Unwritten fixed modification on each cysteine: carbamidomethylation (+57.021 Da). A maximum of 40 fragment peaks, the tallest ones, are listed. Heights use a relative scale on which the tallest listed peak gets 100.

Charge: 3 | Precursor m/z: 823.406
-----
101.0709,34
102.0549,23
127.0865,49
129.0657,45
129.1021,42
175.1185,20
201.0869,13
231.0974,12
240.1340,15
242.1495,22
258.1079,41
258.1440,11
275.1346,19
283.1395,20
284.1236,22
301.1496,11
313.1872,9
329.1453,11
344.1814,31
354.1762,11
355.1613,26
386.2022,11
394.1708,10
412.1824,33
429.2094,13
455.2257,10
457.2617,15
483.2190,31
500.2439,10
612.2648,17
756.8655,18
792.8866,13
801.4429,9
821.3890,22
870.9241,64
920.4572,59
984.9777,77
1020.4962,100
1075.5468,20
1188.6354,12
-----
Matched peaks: y1 175.1185, y12(2+) 756.8655, y13(2+) 821.3890, y14(2+) 870.9241, y16(2+) 984.9777, y17(2+) 1020.4962, b4 429.2094, b5 500.2439, y18-H2O(2+) 1075.5468, b4-NH3 412.1824, b5-NH3 483.2190, b6-NH3 612.2648, AE internal 201.0869, ET internal 231.0974, EK-H2O internal 240.1340, EK internal 258.1440, immonium Q 101.0709, immonium E 102.0549
Sequences that fit:
  [Carbamyl]-GAEKAEVVETTQVYTEEETRR (highly likely, 85%)
Modified residues: carbamylation on the N-terminus; Chemical formula: C102H166N30O41; Theoretical neutral mass: 2467.1827 Da; Backbone bonds with an ion: 6 of 20; Protein's organism: Homo sapiens; Observed mass: 2467.196 Da; Order not fixed by the main ion series: G1-K4, E6-V7, T10-R20

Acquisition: Taxonomy: Homo sapiens. The sample: clinical group: histologically normal; time: adult; material: CD4+ T cells; extract: SDS-PAGE gel protein fractionation; method: gel fractionation, LTQ Orbitrap Velos; fraction: 38. Cleavage enzyme: trypsin. The data were collected using HCD fragmentation.